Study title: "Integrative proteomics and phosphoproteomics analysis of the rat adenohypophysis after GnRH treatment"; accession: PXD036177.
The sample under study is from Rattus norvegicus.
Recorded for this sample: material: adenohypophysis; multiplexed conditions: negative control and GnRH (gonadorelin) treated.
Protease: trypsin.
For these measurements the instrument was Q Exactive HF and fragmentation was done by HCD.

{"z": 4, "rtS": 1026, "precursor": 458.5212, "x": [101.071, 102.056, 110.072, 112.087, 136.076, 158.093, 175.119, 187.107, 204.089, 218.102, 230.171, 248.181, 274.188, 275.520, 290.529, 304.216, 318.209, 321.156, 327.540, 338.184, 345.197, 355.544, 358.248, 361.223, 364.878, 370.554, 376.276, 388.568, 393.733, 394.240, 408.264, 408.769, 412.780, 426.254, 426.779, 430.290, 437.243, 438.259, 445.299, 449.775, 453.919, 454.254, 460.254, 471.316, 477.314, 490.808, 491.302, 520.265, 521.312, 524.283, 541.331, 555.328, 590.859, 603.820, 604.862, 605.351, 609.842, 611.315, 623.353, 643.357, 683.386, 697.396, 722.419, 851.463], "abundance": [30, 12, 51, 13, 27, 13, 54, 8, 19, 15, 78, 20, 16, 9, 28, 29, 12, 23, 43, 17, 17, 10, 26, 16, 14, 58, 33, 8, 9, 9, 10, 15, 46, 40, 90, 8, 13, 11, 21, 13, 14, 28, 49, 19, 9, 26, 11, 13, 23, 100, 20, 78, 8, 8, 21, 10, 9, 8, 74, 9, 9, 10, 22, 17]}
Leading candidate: (tmt)-K(tmt)QHQEVVSVYR (99%)
Mass error: +2.1 ppm
Organism: Rattus norvegicus
Observed mass: 1830.056 Da
Order not fixed by the main ion series: K1-Q2, S8-V9
Fragment matches: 101.07 imm. Q | 102.06 imm. E | 110.07 imm. H | 112.09 imm. R-NH3 | 136.08 imm. Y | 158.09 y1-NH3+ | 175.12 y1+ | 187.11 int. VS | 230.17 cleaved tag | 321.16 y2-NH3+ | 327.54 b4+++ | 338.18 y2+ | 358.25 b2++ | 370.55 b5+++ | 426.78 b3++ | 490.81 b4++ | 524.28 y4+ | 555.33 b5++ | 604.86 b6++ | 623.35 y5+ | 722.42 y6+ | 851.46 y7+